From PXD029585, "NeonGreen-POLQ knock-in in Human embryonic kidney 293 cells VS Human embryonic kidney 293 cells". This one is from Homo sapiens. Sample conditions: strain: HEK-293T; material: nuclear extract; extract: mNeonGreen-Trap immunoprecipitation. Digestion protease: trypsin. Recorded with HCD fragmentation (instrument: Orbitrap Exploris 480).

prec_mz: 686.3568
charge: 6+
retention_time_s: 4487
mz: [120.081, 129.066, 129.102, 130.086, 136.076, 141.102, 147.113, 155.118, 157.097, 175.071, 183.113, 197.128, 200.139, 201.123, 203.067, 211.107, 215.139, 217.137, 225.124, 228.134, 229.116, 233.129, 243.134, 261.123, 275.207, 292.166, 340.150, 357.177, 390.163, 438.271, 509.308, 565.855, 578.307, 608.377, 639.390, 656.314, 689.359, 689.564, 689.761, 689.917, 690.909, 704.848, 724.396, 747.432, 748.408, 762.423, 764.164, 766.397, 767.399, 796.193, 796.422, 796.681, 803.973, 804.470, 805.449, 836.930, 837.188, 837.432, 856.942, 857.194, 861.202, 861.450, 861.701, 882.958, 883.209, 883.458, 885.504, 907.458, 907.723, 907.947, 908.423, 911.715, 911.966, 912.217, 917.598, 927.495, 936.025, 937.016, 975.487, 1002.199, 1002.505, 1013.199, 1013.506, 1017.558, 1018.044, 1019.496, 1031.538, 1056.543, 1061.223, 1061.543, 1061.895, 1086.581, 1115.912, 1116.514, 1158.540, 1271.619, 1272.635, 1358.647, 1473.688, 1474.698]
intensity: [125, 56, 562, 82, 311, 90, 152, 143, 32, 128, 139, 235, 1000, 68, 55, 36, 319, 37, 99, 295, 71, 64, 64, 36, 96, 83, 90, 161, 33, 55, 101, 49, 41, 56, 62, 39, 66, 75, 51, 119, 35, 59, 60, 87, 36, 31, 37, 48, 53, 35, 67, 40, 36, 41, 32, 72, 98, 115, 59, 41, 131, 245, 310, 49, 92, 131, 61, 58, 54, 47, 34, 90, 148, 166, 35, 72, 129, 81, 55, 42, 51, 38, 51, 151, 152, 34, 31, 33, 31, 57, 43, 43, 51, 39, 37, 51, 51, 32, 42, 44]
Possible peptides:
* NIEIDSPYEISRAPDELHYTYLDTFGRPVIVAYKK (confidence 99%)
PTMs: none | Elemental formula: C189H286N46O57 | Calculated mass: 4112.0895 Da | Bond coverage: 17 of 34 | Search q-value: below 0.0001 | Source protein: Dolichyl-diphosphooligosaccharide--protein glycosyltransferase subunit 1 (RPN1, P04843) | Position in protein: 380-414 | Organism: Homo sapiens | Neutral mass: 4112.097 Da | Order taken from the database: N1-I2, I4-Y8, E9-L17, G26-I30
What each peak is: 120.08 [F immonium], 129.10 [y1-H2O], 130.09 [y1-NH3], 136.08 [Y immonium], 147.11 [y1], 200.14 [a2], 211.11 [b2-NH3], 228.13 [b2], 275.21 [y2], 340.15 [b3-NH3], 357.18 [b3], 390.16 [int PYE], 438.27 [y3], 509.31 [y4], 565.86 [y10²⁺], 608.38 [y5], 639.39 [y11²⁺], 689.92 [y12²⁺], 724.40 [y18³⁺], 747.43 [y13²⁺], 803.97 [y14²⁺], 804.47 [y14²⁺+i], 885.50 [y15²⁺], 936.03 [y16²⁺], 1017.56 [y17²⁺], 1061.22 [y27³⁺]